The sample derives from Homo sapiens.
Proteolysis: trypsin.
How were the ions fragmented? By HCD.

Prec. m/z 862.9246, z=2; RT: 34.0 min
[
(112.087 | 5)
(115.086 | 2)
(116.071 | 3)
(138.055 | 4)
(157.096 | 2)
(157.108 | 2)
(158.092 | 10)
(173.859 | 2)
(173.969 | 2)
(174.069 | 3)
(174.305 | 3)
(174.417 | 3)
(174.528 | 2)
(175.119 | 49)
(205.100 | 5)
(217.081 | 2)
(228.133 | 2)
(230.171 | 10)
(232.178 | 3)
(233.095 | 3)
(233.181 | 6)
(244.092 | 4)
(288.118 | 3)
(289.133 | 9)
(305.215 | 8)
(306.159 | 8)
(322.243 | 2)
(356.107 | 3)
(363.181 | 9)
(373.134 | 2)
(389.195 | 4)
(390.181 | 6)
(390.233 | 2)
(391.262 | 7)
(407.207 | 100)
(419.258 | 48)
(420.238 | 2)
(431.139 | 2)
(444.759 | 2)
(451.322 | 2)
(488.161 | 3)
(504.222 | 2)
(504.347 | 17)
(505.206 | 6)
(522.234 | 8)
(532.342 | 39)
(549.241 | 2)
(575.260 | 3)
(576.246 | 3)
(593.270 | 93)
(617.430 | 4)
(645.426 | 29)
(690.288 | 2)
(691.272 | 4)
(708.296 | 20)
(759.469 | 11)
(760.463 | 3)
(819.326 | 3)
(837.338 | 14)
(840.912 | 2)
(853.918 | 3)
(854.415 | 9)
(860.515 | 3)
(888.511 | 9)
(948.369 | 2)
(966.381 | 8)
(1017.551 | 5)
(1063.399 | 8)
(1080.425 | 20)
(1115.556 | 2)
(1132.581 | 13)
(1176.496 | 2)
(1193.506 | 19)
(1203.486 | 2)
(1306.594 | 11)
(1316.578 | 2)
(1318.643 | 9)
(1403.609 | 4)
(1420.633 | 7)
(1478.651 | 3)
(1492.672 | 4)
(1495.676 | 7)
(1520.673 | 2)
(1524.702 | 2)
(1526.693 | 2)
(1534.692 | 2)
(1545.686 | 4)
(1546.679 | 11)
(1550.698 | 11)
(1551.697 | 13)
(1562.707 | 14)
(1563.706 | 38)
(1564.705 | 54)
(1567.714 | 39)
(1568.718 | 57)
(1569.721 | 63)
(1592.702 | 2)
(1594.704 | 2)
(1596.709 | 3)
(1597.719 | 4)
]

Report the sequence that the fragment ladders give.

The precursor ion (m/z 862.9246, charge 2+) has a neutral mass of 1723.835 Da.

Stepping through the y ions from the C-terminus, beginning from water plus a proton (19.018):
y1 175.119: +156.101 = R
y2 306.159: +131.040 = M
y3 407.207: +101.048 = T
y4 522.234: +115.027 = D
y5 593.270: +71.036 = A
y6 708.296: +115.026 = D
y7 837.338: +129.042 = E
y8 966.381: +129.043 = E
y9 1080.425: +114.044 = N
y10 1193.506: +113.081 = L/I
y11 1306.594: +113.088 = L/I
From the last y ion to the intact peptide (MH+): 418.25 = N with the terminal +304.21

b series, N-terminal residue first, counted from a proton (1.007):
b1 419.258: +418.251 = N with the terminal +304.21
b2 532.342: +113.084 = L/I
b3 645.426: +113.084 = L/I
b4 759.469: +114.043 = N
b5 888.511: +129.042 = E
b6 1017.551: +129.040 = E
b7 1132.581: +115.030 = D
b? 1318.643: +186.062 = perhaps W, or A + D, or E + G (order unknown)
Difference between MH+ less water and the last b ion: 388.19 = a gap, not read here

With a calculated mass of 1723.837 Da, [+304.2071]-NIINEEDADTMR is the matched peptide. The masses do not tell L from I, so that choice is not read from the ladders.

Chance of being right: 0.99
Ion assignments: y1 = 175.119, y2 = 306.159, y3 = 407.207, y4 = 522.234, y5 = 593.270, y6 = 708.296, y7 = 837.338, y8 = 966.381, y9 = 1080.425, y10 = 1193.506, y11 = 1306.594, b1 = 419.258, b2 = 532.342, b3 = 645.426, b4 = 759.469, b5 = 888.511, b6 = 1017.551, b7 = 1132.581, b9 = 1318.643, y1-H2O = 157.108, y1-NH3 = 158.092, y2-NH3 = 289.133, y3-H2O = 389.195, y3-NH3 = 390.181, y4-H2O = 504.222, y4-NH3 = 505.206, y5-H2O = 575.260, y5-NH3 = 576.246, y6-H2O = 690.288, y6-NH3 = 691.272, y7-H2O = 819.326, y8-H2O = 948.369, y9-NH3 = 1063.399, b7-NH3 = 1115.556, a1 = 391.262, a2 = 504.347, a3 = 617.430, a5 = 860.515, p-H2O 2+ = 853.918, p-NH3 2+ = 854.415, int(TM-CO) = 205.100, int(DT) = 217.081, int(IN) = 228.133, int(TM) = 233.095, int(NE) = 244.092, int(ADT) = 288.118, int(NEE) = 373.134, int(EDAD) = 431.139, int(NEED) = 488.161, Imm-R-NH3 = 112.087, cleaved tag = 305.215